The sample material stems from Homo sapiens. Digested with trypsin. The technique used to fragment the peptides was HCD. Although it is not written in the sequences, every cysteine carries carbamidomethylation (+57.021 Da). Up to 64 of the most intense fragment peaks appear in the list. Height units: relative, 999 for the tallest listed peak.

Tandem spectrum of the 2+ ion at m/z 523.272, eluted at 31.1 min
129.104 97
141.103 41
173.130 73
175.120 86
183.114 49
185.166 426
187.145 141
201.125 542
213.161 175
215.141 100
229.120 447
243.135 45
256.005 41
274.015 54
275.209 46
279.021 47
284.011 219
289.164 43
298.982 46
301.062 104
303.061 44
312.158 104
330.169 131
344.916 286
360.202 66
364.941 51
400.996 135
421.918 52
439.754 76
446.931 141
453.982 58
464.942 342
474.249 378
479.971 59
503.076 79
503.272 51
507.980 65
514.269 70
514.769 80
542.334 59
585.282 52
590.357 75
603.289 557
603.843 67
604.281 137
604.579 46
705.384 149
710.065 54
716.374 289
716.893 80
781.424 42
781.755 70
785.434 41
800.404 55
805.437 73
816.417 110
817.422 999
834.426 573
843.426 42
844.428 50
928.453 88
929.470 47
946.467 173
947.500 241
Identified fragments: 175.120 is y1 +R, 289.164 is y2 +N, 360.202 is y3 +A, 474.249 is y4 +N, 603.289 is y5 +E, 716.374 is y6 +L, 817.422 is y7 +T, 946.467 is y8 +E, 229.120 is b2 +VE, 330.169 is b3 +T, 585.282 is y5-H2O, 928.453 is y8-H2O, 312.158 is b3-H2O, 201.125 is a2, 514.269 is prec-H2O 2+, 187.145 is int. TL-CO, 215.141 is int. TL, 243.135 is int. LE, 514.769 is prec-H2O 2+ isotope
What it could be:
1. VETLENANR [confident]
PTMs: none
Calculated mass: 1044.5200 Da
Explained intensity: 47%
Bond coverage: 8 of 8
Source protein: Cyclic AMP-responsive element-binding protein 3-like protein 1 (CREB3L1, Q96BA8)
Residues: 336-344
Species: Homo sapiens
Neutral mass: 1044.529 Da